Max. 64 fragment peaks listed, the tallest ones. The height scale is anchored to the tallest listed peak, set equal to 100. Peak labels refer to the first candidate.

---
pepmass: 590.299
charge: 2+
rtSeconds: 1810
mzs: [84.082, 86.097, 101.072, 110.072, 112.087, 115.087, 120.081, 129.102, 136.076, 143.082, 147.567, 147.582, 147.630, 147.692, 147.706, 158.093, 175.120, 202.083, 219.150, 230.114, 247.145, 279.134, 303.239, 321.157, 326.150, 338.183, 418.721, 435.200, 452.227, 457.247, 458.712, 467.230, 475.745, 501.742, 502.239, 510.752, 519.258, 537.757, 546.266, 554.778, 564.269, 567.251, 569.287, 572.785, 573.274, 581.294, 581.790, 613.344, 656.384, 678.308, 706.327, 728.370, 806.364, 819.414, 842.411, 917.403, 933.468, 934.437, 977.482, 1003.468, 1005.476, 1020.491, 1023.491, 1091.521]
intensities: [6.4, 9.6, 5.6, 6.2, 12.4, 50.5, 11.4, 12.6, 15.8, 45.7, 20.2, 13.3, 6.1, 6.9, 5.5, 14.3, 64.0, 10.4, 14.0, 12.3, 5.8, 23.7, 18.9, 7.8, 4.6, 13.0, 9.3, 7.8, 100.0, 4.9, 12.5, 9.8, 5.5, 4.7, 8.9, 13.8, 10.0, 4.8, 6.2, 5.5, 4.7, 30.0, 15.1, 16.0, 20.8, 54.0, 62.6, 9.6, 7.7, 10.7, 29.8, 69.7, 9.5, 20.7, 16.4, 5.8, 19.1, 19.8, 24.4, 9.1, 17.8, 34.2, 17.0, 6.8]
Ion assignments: 86.097 (imm. L/I); 112.087 (imm. R-NH3); 115.087 (a2); 136.076 (imm. Y); 143.082 (b2); 158.093 (y1-NH3); 175.120 (y1); 202.083 (SN internal); 230.114 (b3); 321.157 (y2-NH3); 326.150 (b4-H2O); 338.183 (y2); 418.721 (y6 2+); 435.200 (y3-NH3); 452.227 (y3); 457.247 (b5); 467.230 (y7-NH3 2+); 475.745 (y7 2+); 510.752 (y8-NH3 2+); 519.258 (y8 2+); 546.266 (y9-NH3 2+); 554.778 (y9 2+); 567.251 (y4); 581.294 (prec-H2O 2+); 581.790 (prec-NH3 2+); 613.344 (b6); 706.327 (y5-NH3); 728.370 (b7); 819.414 (y6-NH3); 842.411 (b8); 977.482 (a9); 1005.476 (b9); 1020.491 (y8-NH3); 1091.521 (y9-NH3)
Rank 1: AASNLRDNYR
Confidence: confident
Mods: none | Matched intensity: 70% | Backbone bonds with an ion: 9 of 9 | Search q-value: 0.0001 | Protein match: Protein disulfide-isomerase A3 (PDIA3, P30101) | Measured neutral mass: 1178.583 Da | Order taken from the database: none

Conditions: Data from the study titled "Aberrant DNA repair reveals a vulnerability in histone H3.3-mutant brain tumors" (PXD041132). The analysed material came from Homo sapiens. Experimental condition: strain: U2OS; material: cells (histone gel bands from total extract). Proteolytic enzyme: trypsin. For these measurements the instrument was Q Exactive HF and fragmentation was done by HCD.